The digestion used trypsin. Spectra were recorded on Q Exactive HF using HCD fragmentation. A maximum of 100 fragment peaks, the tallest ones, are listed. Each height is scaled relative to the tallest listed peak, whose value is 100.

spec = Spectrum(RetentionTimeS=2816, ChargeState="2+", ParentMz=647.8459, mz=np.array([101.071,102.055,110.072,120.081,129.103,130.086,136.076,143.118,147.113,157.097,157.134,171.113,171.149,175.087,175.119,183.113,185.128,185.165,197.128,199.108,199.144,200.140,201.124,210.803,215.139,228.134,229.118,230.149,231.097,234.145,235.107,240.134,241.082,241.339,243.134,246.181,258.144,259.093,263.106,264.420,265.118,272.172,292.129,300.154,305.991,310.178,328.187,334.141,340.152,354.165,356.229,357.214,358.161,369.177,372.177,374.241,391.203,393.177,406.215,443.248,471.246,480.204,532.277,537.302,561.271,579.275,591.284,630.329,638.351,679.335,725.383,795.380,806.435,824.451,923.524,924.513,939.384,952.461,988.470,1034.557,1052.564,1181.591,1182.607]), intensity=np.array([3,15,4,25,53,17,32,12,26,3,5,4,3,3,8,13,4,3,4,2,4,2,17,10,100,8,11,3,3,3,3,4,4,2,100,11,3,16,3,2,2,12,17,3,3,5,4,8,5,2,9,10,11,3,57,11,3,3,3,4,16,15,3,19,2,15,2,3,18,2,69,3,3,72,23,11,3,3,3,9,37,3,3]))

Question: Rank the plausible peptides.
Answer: LEEVVSTYQVK
Chance of being right: 99%

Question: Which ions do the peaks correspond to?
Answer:
101.071: immonium Q
102.055: immonium E
129.103: y1-H2O
130.086: y1-NH3
136.076: immonium Y
147.113: y1
171.149: int. VV-CO
199.144: int. VV
200.140: int. QV-CO
201.124: int. EV-CO
215.139: a2
228.134: int. QV
229.118: int. EV
231.097: int. EE-CO
241.082: int. EE-H2O
243.134: b2
246.181: y2
259.093: int. EE
265.118: int. TY
292.129: int. YQ
310.178: int. EVV-H2O
328.187: int. EVV
340.152: int. EEV-H2O
354.165: b3-H2O
356.229: y3-H2O
357.214: y3-NH3
358.161: int. EEV
372.177: b3
374.241: y3
393.177: int. TYQ
443.248: a4
471.246: b4
537.302: y4
638.351: y5
725.383: y6
806.435: y7-H2O
824.451: y7
923.524: y8
1034.557: y9-H2O
1052.564: y9

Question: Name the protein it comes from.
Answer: Alanine--tRNA ligase (CD630_21630, Q185V2), residues 275 to 285.

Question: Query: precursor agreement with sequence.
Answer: That is an error of -3.4 ppm, since the calculated m/z is 647.8481.

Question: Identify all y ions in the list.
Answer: y1, y2, y3, y4, y5, y6, y7, y8 and y9.

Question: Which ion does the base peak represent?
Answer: m/z 243.134: b2, the first 2 residues (LE), charge 1+.